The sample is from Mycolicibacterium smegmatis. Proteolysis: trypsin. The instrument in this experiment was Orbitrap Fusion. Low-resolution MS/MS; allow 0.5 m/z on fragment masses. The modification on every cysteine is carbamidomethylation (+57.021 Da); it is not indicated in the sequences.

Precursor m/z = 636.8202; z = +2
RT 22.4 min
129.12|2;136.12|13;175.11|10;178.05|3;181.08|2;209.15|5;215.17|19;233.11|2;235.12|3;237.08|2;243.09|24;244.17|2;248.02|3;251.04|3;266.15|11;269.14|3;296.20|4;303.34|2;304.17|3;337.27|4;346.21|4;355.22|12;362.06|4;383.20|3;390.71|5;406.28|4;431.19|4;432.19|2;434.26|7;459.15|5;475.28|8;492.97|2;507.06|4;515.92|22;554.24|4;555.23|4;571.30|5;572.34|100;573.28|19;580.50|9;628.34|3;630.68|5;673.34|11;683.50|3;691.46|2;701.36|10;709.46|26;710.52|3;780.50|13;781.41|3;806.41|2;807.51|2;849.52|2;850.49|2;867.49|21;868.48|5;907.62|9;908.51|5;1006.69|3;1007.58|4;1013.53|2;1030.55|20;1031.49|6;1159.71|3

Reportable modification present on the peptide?
No, there is none to report.

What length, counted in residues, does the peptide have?
The peptide is 11 residues long.

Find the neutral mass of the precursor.
Take the m/z, subtract 1.00728, multiply what remains by 2, and you get 1271.626 Da.

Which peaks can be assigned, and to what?
175.11 y1, 303.34 y2, 572.34 y5, 709.46 y6, 355.22 y6++, 780.50 y7, 867.49 y8, 434.26 y8++, 1030.55 y9, 515.92 y9++, 1159.71 y10, 580.50 y10++, 243.09 b2, 406.28 b3, 701.36 b6, 554.24 y5-H2O, 555.23 y5-NH3, 691.46 y6-H2O, 849.52 y8-H2O, 1013.53 y9-NH3, 683.50 b6-H2O, 215.17 a2, 673.34 a6, 475.28 y4 or b4-H2O, 136.12 imm Y, 573.28 y5 isotope, 710.52 y6 isotope, 781.41 y7 isotope, 868.48 y8 isotope, 1031.49 y9 isotope

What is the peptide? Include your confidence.
LEYSAHPTAQR
Estimated confidence: near certain